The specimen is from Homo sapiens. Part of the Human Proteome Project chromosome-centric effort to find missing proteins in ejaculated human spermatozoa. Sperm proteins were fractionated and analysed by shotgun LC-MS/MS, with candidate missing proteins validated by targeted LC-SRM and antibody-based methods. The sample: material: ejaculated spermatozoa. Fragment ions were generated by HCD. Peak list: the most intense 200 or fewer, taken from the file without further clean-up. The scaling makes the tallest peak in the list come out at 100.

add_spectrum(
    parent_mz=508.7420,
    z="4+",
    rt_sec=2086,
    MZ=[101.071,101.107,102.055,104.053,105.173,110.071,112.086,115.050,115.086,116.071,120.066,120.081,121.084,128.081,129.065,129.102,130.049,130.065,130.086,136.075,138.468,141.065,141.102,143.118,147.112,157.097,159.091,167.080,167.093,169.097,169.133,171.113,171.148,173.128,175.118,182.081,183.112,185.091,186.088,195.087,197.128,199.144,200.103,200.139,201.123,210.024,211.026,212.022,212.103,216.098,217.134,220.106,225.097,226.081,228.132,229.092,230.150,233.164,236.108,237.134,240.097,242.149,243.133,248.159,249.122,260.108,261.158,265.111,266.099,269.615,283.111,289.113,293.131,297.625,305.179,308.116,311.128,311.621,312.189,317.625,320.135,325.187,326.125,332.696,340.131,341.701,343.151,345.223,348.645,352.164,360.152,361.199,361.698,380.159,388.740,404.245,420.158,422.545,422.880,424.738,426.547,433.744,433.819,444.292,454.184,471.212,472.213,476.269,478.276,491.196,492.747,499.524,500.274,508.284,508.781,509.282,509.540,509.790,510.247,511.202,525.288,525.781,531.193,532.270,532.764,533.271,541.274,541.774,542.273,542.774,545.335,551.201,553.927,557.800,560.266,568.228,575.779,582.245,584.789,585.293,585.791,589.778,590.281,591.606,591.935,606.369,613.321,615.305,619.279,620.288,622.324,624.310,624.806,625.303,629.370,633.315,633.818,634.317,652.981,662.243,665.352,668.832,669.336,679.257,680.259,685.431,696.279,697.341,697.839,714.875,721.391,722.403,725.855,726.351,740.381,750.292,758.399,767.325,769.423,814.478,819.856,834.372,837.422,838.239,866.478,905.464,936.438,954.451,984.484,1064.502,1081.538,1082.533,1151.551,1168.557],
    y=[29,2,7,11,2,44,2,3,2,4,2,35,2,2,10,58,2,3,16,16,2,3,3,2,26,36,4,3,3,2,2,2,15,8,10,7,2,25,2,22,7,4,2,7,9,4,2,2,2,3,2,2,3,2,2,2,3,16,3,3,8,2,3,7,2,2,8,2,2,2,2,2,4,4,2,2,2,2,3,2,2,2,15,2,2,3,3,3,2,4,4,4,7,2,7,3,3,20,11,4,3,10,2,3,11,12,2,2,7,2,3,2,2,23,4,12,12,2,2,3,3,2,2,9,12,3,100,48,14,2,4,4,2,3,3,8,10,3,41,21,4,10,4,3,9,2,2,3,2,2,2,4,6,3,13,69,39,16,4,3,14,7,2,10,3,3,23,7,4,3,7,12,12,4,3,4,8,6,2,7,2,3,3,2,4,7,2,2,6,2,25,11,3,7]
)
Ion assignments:
101.071 imm Q
101.107 imm K
104.053 imm M
110.071 imm H
112.086 imm R-NH3
115.050 int. GG
116.071 y2-NH3++
120.081 imm F
121.084 imm F 13C
129.065 int. GA
129.102 y1-H2O
130.086 y1-NH3
141.102 int. AP-CO
147.112 y1
157.097 int. PS-CO
167.080 int. PS-H2O
167.093 a2
169.097 int. AP
185.091 int. PS
186.088 int. QG
195.087 b2
230.150 y2-H2O
248.159 y2
283.111 b5-NH3++
305.179 y3
308.116 b3-H2O
311.128 b6-H2O++
311.621 b6-NH3++
320.135 b6++
326.125 b3
340.131 b7-NH3++
348.645 b7++
360.152 int. PFD
361.698 y6++
422.545 y11+++
422.880 y11+++ 13C
454.184 b4
492.747 y8++
532.270 y9-H2O++
532.764 y9-NH3++
533.271 y9-NH3++ 13C
541.274 y9++
541.774 y9++ 13C
542.273 y9++ 13C2
542.774 y9++ 13C3
575.779 y10-H2O++
582.245 b5
584.789 y10++
585.293 y10++ 13C
585.791 y10++ 13C2
624.310 y11-H2O++
624.806 y11-NH3++
625.303 y11-NH3++ 13C
633.315 y11++
633.818 y11++ 13C
634.317 y11++ 13C2
668.832 y12++
669.336 y12++ 13C
679.257 b7-NH3
680.259 b7-NH3 13C
696.279 b7
697.341 y13++
697.839 y13++ 13C
725.855 y14++
726.351 y14++ 13C
750.292 b8-NH3
767.325 b8
837.422 y7
984.484 y8
1064.502 y9-NH3
1081.538 y9
1082.533 y9 13C
1151.551 y10-NH3
1168.557 y10
Proposed sequence: GHMQQGGAPSPFDRNFGTK (99%)
PTMs: none
Calculated monoisotopic mass: 2030.9381 Da
Mass error: +0.4 ppm
Bond coverage: 15 of 18
Protein's organism: Homo sapiens